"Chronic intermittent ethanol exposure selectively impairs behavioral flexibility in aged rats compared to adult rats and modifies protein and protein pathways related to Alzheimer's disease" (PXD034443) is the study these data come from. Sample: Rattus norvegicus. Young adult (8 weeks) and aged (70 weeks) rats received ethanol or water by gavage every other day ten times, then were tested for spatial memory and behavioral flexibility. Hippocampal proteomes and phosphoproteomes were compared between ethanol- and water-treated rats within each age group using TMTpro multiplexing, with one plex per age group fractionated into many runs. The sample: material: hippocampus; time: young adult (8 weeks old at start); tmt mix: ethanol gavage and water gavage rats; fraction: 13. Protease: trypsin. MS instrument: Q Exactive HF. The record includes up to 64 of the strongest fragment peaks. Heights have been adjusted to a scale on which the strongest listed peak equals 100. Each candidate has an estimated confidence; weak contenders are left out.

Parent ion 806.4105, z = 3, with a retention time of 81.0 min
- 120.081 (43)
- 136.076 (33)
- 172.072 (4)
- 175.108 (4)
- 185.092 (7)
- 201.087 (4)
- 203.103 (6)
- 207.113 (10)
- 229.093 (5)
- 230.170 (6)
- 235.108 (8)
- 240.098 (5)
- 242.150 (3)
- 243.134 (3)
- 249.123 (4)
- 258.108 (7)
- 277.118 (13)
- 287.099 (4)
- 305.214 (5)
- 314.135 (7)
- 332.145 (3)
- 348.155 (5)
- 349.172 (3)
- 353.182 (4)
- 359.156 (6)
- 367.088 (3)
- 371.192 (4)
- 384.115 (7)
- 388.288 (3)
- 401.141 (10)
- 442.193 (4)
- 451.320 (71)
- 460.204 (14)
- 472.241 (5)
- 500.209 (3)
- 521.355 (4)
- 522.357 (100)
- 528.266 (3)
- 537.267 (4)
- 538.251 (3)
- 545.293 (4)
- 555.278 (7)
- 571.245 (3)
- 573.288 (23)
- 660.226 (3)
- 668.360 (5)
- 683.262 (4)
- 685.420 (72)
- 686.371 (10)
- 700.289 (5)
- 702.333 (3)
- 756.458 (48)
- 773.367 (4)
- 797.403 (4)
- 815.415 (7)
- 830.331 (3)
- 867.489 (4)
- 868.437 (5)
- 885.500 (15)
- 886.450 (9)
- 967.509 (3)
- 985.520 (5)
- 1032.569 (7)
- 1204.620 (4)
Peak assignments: y1 +K[TMTpro] (451.320) | y2 +A (522.357) | y3 +Y (685.420) | y4 +A (756.458) | y5 +E (885.500) | y6 +F (1032.569) | y8 +GD (1204.620) | b2 +TT (203.103) | b3 +E (332.145) | b4 +Q (460.204) | b5 +L (573.288) | b6 +I (686.371) | b7 +E (815.415) | b8 +A (886.450) | b9 +V (985.520) | y5-H2O (867.489) | b2-H2O (185.092) | b3-H2O (314.135) | b4-H2O (442.193) | b5-H2O (555.278) | b6-H2O (668.360) | b7-H2O (797.403) | b8-H2O (868.437) | b9-H2O (967.509) | a2 (175.108) | a5 (545.293) | internal NG (172.072) | internal EA (201.087) | internal AY-CO (207.113) | internal NN (229.093) | internal AY (235.108) | internal EQ-H2O (240.098) | internal QL (242.150) | internal IE (243.134) | internal FE-CO (249.123) | internal EQ (258.108) | internal FE (277.118) | internal NGD (287.099) | internal FEA (348.155) | internal EQL-H2O (353.182) | internal TEQ (359.156) | internal EQL (371.192) | internal NNGD (401.141) | internal TEQL (472.241) | imm F (120.081) | imm Y (136.076) | intact tag (305.214)
Suggested sequence: TTEQLIEAVNNGDFEAYAK[TMTpro]
Probability: 0.99
Molecular formula: C100[13C]7H166N24[15N]2O37
Protein: Calcium/calmodulin-dependent protein kinase type II subunit beta (Camk2b, P08413)
Location: 417-435
Neutral mass: 2416.210 Da